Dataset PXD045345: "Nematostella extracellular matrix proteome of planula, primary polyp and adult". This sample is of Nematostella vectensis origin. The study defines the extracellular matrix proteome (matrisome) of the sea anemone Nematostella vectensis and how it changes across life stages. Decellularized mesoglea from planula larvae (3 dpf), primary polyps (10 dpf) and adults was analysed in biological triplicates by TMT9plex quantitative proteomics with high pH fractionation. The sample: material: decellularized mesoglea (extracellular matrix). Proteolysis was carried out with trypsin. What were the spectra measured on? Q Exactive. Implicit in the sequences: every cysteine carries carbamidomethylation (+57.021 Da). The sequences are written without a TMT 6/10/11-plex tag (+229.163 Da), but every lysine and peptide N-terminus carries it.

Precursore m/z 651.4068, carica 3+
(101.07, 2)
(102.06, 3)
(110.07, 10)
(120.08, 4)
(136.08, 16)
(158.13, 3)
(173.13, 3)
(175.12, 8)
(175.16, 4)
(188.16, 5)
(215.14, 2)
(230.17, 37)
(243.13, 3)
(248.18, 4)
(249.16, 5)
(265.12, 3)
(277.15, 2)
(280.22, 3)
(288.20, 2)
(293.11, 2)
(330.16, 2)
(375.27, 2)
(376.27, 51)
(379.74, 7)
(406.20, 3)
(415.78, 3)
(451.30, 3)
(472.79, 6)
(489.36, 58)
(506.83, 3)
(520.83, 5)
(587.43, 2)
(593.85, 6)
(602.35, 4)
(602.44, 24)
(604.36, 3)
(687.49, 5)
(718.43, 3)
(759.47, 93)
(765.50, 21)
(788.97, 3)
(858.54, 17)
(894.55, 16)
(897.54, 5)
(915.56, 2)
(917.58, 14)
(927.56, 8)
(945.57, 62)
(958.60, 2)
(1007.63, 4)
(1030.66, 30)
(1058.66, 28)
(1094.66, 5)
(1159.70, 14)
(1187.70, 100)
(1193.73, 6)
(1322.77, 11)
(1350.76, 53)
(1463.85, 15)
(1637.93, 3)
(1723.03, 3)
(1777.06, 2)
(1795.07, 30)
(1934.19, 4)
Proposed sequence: KGDVSIEYIIK
Assignment confidence: 99%
Close rivals: none close
Modifications: only the fixed ones; Chemical formula: C82[13C]12H157N16[15N]3O24; Theoretical neutral mass: 1951.1962 Da; Precursor mass error: +1.2 ppm; Intensity explained: 84%; Bond coverage: 9 of 10; Neutral mass: 1951.199 Da; Residues the ladder does not order: G2-D3
Fragment ions: immonium E at 102.06, immonium Y at 136.08, IE-CO internal at 215.14, cleaved tag at 230.17, IE internal at 243.13, YI-CO internal at 249.16, EY-CO internal at 265.12, YI internal at 277.15, EY internal at 293.11, SIE internal at 330.16, y1 at 376.27, IEY internal at 406.20, y2 at 489.36, b6-H2O^2 at 520.83, b1 at 587.43, y3 at 602.44, b3 at 759.47, y4 at 765.50, b10^2 at 788.97, b4 at 858.54, y5 at 894.55, a5 at 917.58, b5-H2O at 927.56, b5 at 945.57, y6 at 1007.63, a6 at 1030.66, b6 at 1058.66, y7 at 1094.66, a7 at 1159.70, b7 at 1187.70, y8 at 1193.73, a8 at 1322.77, b8 at 1350.76, b9 at 1463.85